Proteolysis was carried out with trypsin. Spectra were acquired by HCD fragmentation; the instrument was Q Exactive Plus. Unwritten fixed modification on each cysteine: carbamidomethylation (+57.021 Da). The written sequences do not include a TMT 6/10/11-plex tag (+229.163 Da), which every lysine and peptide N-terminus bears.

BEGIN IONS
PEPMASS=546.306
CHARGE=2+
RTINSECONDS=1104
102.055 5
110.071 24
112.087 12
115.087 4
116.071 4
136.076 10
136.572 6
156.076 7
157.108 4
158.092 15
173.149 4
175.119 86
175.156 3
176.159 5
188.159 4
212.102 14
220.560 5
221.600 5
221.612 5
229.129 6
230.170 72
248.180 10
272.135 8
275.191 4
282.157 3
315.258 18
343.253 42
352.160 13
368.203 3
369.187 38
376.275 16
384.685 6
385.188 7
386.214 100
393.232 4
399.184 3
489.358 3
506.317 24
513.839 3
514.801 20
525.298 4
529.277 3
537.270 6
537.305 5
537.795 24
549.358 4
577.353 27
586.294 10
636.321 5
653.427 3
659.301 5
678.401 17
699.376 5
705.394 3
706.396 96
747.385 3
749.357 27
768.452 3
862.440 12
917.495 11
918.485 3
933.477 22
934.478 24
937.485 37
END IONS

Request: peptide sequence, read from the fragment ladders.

The precursor at m/z 546.306 with charge 2+ has a neutral mass of 1090.597 Da.

The y ladder begins at 19.018 (water plus a proton) and is read from the C-terminus:
y1 175.119: +156.101 = R
y3 386.214: +211.095 = tentatively N + P, order unknown
y5 586.294: +200.080 = tentatively A + E, order unknown
y6 749.357: +163.063 = Y
Step from the last y ion to MH+: 342.25 = L/I with the terminal +229.16

Take a proton (1.007) as the start and read the b series from the N-terminus:
b1 343.253: +342.246 = L/I with the terminal +229.16
b2 506.317: +163.064 = Y
b3 577.353: +71.036 = A
b4 706.396: +129.043 = E
b6 917.495: +211.099 = tentatively N + P, order unknown
From the final b ion to the full peptide (MH+, water subtracted): 156.10 = R

Together the steps give LYAE(211.099 Da)R, with each open stretch written as its mass. I and L are not distinguished.

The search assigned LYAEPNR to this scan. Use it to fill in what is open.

211.099: PN, 211.096 by calculation
Whole peptide: calculated 1090.597 Da, measured 1090.597.

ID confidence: strong
Labelled peaks: y1 at 175.119 | y3 at 386.214 | y5 at 586.294 | y6 at 749.357 | b1 at 343.253 | b2 at 506.317 | b3 at 577.353 | b4 at 706.396 | b6 at 917.495 | y1-H2O at 157.108 | y1-NH3 at 158.092 | y2-NH3 at 272.135 | y3-H2O at 368.203 | y3-NH3 at 369.187 | a1 at 315.258 | a3 at 549.358 | a4 at 678.401 | precursor-H2O²⁺ at 537.305 | precursor-NH3²⁺ at 537.795 | internal PN at 212.102 | Imm-E at 102.055 | Imm-R-NH3 at 112.087 | Imm-Y at 136.076 | whole tag at 230.170